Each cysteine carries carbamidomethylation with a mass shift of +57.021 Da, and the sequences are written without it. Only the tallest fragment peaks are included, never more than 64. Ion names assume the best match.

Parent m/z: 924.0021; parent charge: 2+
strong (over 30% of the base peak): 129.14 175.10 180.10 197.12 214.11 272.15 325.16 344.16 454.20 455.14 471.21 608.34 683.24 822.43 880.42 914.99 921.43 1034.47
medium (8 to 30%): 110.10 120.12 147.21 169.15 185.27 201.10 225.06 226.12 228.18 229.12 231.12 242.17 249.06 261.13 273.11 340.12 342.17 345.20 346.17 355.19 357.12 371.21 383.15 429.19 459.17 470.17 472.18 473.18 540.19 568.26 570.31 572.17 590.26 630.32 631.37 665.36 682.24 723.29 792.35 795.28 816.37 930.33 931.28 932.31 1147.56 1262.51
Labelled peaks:
- y1 +K, 147.21
- y4 +PQV, 471.21
- y5 +H, 608.34
- y6 +D, 723.29
- y7 +V, 822.43
- y8 +V, 921.43
- y9 +I, 1034.47
- y10 +L, 1147.56
- b2 +QL, 242.17
- b3 +D, 357.12
- b4 +D, 472.18
- y1-H2O, 129.14
- y2-H2O, 228.18
- y2-NH3, 229.12
- y5-H2O, 590.26
- b2-NH3, 225.06
- b3-NH3, 340.12
- b4-H2O, 454.20
- b4-NH3, 455.14
- b5-NH3, 568.26
- b6-H2O, 682.24
- b6-NH3, 683.24
- b7-H2O, 795.28
- a2, 214.11
- parent-H2O 2+, 914.99
- imm. H, 110.10
Candidate sequences:
* QLDDLDLIVVDHPQVK, firm, 99%
Elemental formula: C82H135N21O27 | Calculated mass: 1845.9836 Da | Error: +3.3 ppm | Bond coverage: 11 of 15 | Order not shown by the fragments: Q1-L2, L5-D6, P13-V15

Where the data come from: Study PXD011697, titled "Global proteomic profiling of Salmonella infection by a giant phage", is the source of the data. The material is from Salmonella phage SPN3US. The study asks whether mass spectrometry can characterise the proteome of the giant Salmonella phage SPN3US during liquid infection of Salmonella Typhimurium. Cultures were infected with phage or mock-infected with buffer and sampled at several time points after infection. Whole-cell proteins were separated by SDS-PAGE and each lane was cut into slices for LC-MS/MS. The sample: material: cells; medium: M9CA medium with glucose. The digesting enzyme was trypsin. Spectrometer: Orbitrap Fusion Lumos. MS2 resolution: low (0.5 m/z tolerance).